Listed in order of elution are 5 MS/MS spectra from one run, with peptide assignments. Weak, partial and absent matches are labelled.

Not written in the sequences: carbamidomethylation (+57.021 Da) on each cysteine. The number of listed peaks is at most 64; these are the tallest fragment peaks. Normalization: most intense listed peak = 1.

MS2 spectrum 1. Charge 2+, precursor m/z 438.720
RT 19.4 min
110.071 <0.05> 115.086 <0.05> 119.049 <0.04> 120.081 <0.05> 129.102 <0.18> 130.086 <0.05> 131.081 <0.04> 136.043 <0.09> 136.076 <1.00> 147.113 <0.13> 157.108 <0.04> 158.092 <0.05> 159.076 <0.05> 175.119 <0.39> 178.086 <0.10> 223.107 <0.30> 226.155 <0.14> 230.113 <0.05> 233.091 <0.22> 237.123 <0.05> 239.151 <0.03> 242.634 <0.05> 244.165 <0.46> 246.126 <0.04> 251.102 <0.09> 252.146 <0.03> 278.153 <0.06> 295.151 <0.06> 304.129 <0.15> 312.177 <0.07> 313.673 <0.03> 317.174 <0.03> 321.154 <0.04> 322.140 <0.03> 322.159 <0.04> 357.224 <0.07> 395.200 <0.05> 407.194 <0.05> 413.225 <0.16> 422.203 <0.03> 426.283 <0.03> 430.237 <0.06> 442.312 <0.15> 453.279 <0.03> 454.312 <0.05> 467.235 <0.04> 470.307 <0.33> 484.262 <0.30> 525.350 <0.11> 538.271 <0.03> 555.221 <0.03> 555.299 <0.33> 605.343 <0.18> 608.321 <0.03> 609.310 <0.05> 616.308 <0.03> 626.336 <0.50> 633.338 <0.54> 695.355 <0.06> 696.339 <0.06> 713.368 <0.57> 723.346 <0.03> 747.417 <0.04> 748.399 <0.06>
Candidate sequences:
1. YSAAATHR - secure
Fragment annotation:
| m/z | ion |
|---|---|
| 110.071 | imm(H) |
| 131.081 | internal-SA-CO |
| 136.076 | imm(Y) |
| 157.108 | y1-H2O |
| 158.092 | y1-NH3 |
| 159.076 | internal-SA |
| 175.119 | y1 |
| 223.107 | a2 |
| 230.113 | internal-SAA |
| 233.091 | b2-H2O |
| 242.634 | y4^2+ |
| 251.102 | b2 |
| 278.153 | y5^2+ |
| 295.151 | y2-NH3 |
| 304.129 | b3-H2O |
| 312.177 | y2 |
| 313.673 | y6^2+ |
| 322.140 | b3 |
| 413.225 | y3 |
| 467.235 | y4-NH3 |
| 484.262 | y4 |
| 538.271 | y5-NH3 |
| 555.299 | y5 |
| 608.321 | y6-H2O |
| 609.310 | y6-NH3 |
| 626.336 | y6 |
| 695.355 | y7-H2O |
| 696.339 | y7-NH3 |
| 713.368 | y7 |

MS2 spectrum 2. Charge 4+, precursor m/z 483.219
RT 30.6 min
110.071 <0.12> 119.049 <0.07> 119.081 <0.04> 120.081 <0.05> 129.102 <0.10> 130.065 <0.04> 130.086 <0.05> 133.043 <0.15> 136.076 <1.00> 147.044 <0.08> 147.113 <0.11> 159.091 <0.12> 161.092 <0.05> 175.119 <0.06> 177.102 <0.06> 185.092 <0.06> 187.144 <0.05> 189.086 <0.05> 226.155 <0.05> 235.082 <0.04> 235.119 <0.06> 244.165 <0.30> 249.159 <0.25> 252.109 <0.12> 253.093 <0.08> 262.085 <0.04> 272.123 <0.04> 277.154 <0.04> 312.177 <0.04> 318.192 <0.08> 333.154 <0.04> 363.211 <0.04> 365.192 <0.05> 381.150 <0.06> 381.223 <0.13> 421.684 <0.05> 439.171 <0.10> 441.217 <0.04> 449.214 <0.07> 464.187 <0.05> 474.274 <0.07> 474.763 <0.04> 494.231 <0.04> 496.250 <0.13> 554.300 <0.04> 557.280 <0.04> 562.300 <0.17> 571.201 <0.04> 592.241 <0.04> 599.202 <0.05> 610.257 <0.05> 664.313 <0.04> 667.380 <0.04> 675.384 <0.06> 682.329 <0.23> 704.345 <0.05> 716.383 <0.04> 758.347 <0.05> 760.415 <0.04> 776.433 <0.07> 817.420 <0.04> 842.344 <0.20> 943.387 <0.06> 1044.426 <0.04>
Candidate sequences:
1. YIN[Deamidated]HQTQTTCWDHPK - uncertain
2. YINHQ[Deamidated]TQTTCWDHPK - outside chance
3. YINHQTQ[Deamidated]TTCWDHPK - outside chance
Fragment annotation, assuming the first:
| m/z | ion |
|---|---|
| 110.071 | imm(H) |
| 129.102 | y1-H2O |
| 130.086 | y1-NH3 |
| 133.043 | imm(C(cam)) |
| 136.076 | imm(Y) |
| 147.113 | y1 |
| 159.091 | imm(W) |
| 226.155 | y2-H2O |
| 235.119 | internal-HP |
| 244.165 | y2 |
| 249.159 | a2 |
| 253.093 | internal-N[Deamidated]H |
| 262.085 | internal-TC |
| 277.154 | b2 |
| 333.154 | y5-NH3^2+ |
| 363.211 | y3-H2O |
| 381.150 | internal-N[Deamidated]HQ |
| 381.223 | y3 |
| 421.684 | y6^2+ |
| 439.171 | internal-WDH |
| 494.231 | b8^2+ |
| 496.250 | y4 |
| 599.202 | internal-CWDH |
| 664.313 | y5-H2O |
| 682.329 | y5 |
| 758.347 | b6 |

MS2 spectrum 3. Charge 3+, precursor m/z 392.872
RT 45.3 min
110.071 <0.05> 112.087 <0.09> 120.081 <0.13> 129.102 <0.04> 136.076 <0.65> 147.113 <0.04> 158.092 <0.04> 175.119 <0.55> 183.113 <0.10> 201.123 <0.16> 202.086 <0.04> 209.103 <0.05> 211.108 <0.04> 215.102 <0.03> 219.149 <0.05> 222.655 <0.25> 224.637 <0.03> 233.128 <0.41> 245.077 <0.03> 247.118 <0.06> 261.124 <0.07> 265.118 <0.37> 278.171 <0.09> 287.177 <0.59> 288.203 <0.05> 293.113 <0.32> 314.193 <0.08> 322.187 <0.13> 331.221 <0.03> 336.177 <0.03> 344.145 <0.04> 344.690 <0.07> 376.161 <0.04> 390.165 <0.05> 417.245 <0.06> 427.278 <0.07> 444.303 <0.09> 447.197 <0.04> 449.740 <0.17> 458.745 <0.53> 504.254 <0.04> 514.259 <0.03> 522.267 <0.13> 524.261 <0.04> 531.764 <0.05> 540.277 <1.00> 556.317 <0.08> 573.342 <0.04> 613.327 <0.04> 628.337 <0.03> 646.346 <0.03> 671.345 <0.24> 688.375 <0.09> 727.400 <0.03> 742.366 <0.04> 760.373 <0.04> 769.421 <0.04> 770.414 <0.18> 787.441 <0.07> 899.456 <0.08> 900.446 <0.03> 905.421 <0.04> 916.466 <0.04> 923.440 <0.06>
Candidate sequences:
1. PYEVDELRR - secure
Fragment annotation:
| m/z | ion |
|---|---|
| 112.087 | imm(R-NH3) |
| 136.076 | imm(Y) |
| 158.092 | y1-NH3 |
| 175.119 | y1 |
| 215.102 | internal-VD |
| 222.655 | y3^2+ |
| 233.128 | a2 |
| 245.077 | internal-DE |
| 261.124 | b2 |
| 265.118 | internal-YE-CO |
| 278.171 | y4-H2O^2+ |
| 287.177 | y4^2+ |
| 293.113 | internal-YE |
| 314.193 | y2-NH3 |
| 331.221 | y2 |
| 336.177 | y5-NH3^2+ |
| 344.145 | internal-EVD |
| 344.690 | y5^2+ |
| 390.165 | b3 |
| 427.278 | y3-NH3 |
| 444.303 | y3 |
| 449.740 | y7-H2O^2+ |
| 458.745 | y7^2+ |
| 514.259 | internal-DELR |
| 531.764 | y8-NH3^2+ |
| 540.277 | y8^2+ |
| 556.317 | y4-NH3 |
| 573.342 | y4 |
| 671.345 | y5-NH3 |
| 688.375 | y5 |
| 770.414 | y6-NH3 |
| 787.441 | y6 |
| 899.456 | y7-NH3 |

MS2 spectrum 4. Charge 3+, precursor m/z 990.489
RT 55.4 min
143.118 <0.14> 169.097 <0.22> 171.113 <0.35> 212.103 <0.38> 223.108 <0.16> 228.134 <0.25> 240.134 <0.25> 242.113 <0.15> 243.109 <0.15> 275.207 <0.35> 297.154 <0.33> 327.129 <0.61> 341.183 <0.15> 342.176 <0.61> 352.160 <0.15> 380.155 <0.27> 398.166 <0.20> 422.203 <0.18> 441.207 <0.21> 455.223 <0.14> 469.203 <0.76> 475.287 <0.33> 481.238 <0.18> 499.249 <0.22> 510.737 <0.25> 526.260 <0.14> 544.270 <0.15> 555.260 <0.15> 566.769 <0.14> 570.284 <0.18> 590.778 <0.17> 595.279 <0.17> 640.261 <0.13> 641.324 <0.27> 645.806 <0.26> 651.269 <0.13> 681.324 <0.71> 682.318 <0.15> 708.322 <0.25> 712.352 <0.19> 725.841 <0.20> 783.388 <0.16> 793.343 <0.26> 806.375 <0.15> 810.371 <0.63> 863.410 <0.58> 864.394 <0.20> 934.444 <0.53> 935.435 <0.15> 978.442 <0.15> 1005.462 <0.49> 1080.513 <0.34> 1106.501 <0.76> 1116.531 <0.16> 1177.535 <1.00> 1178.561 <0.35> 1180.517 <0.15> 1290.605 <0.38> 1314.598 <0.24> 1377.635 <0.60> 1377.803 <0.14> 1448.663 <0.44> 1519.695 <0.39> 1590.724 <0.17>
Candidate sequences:
1. VAGNPGGDAAPAATGTAAAASLATAAGSEDAEKK - probable
Fragment annotation:
| m/z | ion |
|---|---|
| 143.118 | a2 |
| 171.113 | b2 |
| 212.103 | internal-PGG |
| 228.134 | b3 |
| 240.134 | internal-AAP |
| 243.109 | internal-AGN |
| 275.207 | y2 |
| 327.129 | internal-PGGD |
| 341.183 | internal-PAAT |
| 342.176 | b4 |
| 398.166 | internal-PGGDA |
| 422.203 | b5-NH3 |
| 469.203 | internal-PGGDAA |
| 475.287 | y4 |
| 499.249 | internal-PAATGT |
| 651.269 | b8-NH3 |
| 793.343 | b10-NH3 |
| 810.371 | b10 |
| 863.410 | y8 |
| 934.444 | y9 |
| 1290.605 | b16-H2O |

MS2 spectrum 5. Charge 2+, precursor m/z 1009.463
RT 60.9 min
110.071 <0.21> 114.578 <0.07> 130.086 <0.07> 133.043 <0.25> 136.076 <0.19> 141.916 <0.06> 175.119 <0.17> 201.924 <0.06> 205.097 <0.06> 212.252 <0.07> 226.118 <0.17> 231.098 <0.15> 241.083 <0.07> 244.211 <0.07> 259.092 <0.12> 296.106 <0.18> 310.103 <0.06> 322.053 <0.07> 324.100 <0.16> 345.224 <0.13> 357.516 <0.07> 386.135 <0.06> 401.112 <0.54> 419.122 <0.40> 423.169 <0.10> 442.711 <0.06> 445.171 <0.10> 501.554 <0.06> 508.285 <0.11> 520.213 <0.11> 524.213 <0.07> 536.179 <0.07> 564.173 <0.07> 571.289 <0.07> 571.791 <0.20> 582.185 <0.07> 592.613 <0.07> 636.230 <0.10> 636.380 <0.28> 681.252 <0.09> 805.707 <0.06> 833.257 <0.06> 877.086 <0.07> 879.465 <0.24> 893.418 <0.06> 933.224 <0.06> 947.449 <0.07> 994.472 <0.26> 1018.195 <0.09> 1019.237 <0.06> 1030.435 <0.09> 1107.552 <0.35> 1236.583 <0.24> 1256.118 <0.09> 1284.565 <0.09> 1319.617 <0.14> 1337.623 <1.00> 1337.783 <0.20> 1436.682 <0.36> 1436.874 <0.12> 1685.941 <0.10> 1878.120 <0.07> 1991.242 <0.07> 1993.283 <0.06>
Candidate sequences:
1. EECYVTEIDQDKYAVR - secure
Fragment annotation:
| m/z | ion |
|---|---|
| 133.043 | imm(C(cam)) |
| 136.076 | imm(Y) |
| 175.119 | y1 |
| 231.098 | a2 |
| 241.083 | b2-H2O |
| 259.092 | b2 |
| 345.224 | y3 |
| 401.112 | b3-H2O |
| 419.122 | b3 |
| 423.169 | internal-CYV |
| 508.285 | y4 |
| 524.213 | internal-CYVT |
| 564.173 | b4-H2O |
| 582.185 | b4 |
| 636.380 | y5 |
| 681.252 | b5 |
| 879.465 | y7 |

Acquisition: Source species: Homo sapiens. Sample conditions: clinical group: histologically normal; time: adult; material: ovary; extract: basic reversed-phase peptide fractionation; method: basic reversed-phase fractionation, LTQ Orbitrap Elite; fraction: 04. Fragmentation | HCD.